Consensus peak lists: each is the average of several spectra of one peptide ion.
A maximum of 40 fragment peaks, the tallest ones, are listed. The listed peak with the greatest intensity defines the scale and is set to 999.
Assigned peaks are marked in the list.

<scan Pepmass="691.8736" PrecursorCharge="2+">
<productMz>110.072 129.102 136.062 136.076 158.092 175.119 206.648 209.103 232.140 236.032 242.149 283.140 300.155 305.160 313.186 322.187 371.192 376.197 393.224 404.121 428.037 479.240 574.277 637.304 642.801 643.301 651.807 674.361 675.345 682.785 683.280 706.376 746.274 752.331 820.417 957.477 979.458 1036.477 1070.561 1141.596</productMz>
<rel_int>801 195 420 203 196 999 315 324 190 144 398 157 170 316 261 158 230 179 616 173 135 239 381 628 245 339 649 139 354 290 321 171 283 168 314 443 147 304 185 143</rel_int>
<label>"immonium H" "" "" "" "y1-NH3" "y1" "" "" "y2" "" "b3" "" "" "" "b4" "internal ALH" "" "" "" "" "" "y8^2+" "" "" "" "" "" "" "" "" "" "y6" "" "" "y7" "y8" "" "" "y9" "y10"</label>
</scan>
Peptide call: AAVALHNSHHIGR
Certainty: confident
Calculated mass: 1381.7327 Da
Cleavages seen: 7 of 12
Protein's organism: Escherichia coli

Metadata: The sample was prepared from Escherichia coli. How were the ions fragmented? By HCD.